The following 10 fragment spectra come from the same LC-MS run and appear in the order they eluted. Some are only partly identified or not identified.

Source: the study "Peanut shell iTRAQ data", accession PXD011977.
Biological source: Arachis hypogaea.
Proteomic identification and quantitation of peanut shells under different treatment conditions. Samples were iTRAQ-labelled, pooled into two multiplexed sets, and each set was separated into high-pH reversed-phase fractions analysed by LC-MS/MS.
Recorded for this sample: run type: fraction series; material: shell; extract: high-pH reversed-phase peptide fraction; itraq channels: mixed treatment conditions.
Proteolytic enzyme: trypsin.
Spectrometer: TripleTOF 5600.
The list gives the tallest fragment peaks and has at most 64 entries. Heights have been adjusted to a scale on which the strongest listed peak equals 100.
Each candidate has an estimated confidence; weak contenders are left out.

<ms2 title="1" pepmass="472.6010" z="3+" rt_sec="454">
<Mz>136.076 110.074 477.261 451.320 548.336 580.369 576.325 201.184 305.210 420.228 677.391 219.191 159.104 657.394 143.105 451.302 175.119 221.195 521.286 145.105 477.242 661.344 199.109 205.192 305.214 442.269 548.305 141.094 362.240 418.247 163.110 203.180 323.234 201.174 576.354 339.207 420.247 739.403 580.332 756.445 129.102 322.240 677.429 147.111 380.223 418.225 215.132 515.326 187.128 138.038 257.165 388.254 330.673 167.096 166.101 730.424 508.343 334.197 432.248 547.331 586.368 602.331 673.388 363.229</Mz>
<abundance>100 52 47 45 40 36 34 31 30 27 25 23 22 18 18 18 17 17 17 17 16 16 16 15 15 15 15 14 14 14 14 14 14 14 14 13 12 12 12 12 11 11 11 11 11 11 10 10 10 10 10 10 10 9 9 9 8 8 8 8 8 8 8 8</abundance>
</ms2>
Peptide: (+304.21)-DGVYPEK(+304.21) - 0.80
Peak assignments: 136.076 [imm. Y], 305.214 [whole tag], 339.207 [y3++], 420.247 [b1], 451.320 [y1], 477.261 [b2], 548.336 [a3], 576.325 [b3], 580.369 [y2], 739.403 [b4]

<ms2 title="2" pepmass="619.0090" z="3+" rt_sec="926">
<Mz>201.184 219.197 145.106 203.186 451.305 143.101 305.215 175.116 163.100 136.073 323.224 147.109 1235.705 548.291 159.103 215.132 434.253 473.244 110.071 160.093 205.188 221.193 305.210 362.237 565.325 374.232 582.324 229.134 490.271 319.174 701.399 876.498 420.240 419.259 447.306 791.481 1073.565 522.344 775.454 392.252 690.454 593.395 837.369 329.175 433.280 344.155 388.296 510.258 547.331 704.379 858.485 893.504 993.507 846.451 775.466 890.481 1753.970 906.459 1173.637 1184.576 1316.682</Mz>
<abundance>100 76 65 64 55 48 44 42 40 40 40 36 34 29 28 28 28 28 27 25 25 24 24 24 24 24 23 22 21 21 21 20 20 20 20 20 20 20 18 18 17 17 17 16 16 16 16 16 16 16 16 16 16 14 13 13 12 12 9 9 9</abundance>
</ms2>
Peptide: unknown

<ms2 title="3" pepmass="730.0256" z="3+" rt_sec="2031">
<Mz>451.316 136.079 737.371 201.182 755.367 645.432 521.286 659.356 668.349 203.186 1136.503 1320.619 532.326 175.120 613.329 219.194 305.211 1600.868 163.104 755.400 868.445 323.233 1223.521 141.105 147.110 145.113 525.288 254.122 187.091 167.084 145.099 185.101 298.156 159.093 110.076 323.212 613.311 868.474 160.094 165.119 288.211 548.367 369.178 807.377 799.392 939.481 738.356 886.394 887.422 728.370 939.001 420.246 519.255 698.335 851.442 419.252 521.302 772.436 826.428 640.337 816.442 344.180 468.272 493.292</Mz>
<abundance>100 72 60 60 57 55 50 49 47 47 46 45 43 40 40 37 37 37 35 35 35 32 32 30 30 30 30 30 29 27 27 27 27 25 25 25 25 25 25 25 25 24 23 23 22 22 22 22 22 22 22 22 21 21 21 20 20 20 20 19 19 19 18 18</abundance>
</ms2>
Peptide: (+304.21)-SEFSIPSSYSADYFQR - 0.90
Peak assignments: 175.120 [y1], 305.211 [whole tag], 493.292 [a2], 521.286 [b2], 613.311 [y4], 668.349 [b3], 737.371 [b4-H2O], 755.400 [b4], 868.474 [b5], 886.394 [y7], 1136.503 [y9], 1223.521 [y10]

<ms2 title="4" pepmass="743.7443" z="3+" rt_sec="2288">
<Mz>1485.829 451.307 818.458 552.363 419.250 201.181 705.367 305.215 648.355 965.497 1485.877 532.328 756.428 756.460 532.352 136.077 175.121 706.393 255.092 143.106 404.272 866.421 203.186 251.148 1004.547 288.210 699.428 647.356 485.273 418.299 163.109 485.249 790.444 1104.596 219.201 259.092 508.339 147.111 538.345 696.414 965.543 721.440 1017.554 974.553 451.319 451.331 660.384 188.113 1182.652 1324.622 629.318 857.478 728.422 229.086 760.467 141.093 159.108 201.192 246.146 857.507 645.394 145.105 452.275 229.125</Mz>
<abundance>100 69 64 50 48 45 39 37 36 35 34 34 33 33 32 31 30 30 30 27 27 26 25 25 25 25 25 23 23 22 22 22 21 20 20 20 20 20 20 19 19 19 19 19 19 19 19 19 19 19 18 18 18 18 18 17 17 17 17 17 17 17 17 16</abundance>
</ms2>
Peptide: (+304.21)-NAGSRIPAFTSRESK(+304.21) - 0.55
Peak assignments: 305.215 [whole tag], 419.250 [b1], 451.319 [y1], 452.275 [b6++], 538.345 [y2], 660.384 [b10++], 790.444 [b5]

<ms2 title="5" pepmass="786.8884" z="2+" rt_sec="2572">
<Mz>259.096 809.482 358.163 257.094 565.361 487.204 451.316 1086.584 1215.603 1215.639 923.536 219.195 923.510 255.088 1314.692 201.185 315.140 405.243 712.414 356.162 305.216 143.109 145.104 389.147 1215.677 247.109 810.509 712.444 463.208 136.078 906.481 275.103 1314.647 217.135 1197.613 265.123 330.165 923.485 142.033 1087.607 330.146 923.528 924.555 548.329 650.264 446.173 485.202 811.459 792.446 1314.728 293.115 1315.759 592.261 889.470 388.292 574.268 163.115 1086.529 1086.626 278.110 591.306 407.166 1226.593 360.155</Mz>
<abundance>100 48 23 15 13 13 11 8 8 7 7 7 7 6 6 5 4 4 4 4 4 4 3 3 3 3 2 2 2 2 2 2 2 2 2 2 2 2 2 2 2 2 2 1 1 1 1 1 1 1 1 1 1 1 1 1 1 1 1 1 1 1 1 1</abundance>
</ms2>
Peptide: no reliable match

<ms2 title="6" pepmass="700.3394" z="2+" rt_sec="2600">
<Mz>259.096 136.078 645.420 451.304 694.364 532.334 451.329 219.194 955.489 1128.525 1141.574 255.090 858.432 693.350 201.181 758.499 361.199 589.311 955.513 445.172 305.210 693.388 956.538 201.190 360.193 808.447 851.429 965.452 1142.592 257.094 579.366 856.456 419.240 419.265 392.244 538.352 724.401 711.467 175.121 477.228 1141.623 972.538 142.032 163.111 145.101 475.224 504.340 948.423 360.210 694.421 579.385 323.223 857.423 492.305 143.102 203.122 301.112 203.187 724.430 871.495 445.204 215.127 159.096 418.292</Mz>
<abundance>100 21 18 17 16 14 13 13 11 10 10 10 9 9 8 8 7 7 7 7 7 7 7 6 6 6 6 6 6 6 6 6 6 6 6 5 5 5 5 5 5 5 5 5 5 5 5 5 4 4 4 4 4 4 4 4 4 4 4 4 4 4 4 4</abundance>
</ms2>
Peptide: no peptide assigned

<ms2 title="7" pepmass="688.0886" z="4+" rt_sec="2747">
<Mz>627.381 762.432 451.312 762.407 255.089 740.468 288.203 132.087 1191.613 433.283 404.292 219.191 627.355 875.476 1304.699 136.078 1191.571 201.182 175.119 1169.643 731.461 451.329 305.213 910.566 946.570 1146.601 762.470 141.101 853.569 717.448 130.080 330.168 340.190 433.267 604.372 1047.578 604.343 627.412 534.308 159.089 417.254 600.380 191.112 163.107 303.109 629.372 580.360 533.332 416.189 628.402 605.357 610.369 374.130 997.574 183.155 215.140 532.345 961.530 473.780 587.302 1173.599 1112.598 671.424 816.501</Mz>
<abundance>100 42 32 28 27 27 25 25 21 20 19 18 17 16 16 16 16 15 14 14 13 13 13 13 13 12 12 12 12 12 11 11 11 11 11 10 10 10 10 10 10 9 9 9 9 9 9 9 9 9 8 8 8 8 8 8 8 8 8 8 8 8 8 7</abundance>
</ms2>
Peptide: no reliable match

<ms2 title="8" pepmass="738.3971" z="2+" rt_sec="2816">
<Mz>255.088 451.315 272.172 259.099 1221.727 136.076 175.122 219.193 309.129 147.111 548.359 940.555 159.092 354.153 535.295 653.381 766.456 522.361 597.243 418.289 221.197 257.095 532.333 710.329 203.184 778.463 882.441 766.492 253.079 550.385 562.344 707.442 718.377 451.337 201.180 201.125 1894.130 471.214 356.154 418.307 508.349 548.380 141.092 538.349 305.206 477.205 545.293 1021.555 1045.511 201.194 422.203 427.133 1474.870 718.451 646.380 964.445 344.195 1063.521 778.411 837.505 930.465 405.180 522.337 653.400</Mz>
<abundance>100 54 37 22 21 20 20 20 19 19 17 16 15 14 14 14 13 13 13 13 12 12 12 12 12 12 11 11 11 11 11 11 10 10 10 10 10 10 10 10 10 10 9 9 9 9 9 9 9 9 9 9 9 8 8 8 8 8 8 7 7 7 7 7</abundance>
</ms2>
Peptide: no reliable match

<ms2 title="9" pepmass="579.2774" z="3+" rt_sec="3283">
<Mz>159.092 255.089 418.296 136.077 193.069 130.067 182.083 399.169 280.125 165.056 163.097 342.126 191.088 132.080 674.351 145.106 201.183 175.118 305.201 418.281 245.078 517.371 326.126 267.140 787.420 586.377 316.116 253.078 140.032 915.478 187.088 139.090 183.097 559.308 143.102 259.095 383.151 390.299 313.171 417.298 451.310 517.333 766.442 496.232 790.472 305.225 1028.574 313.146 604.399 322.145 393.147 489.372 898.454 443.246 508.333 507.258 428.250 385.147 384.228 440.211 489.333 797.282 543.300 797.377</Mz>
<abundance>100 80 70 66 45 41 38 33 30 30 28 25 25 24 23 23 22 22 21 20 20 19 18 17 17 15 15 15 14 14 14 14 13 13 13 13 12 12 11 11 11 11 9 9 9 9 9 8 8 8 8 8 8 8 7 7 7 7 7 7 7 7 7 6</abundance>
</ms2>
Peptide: unidentified

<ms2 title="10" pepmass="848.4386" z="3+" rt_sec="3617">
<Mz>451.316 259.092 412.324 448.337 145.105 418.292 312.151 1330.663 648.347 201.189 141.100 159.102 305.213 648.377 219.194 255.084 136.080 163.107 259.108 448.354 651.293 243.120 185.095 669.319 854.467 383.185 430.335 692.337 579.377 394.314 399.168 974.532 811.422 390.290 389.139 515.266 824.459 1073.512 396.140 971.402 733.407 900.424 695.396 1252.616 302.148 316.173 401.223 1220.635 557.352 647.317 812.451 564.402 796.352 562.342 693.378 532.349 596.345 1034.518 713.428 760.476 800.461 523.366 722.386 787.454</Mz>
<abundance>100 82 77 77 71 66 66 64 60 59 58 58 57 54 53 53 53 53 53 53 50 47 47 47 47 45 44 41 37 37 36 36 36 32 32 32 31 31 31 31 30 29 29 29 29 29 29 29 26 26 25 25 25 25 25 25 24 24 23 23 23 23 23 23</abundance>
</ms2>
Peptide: unknown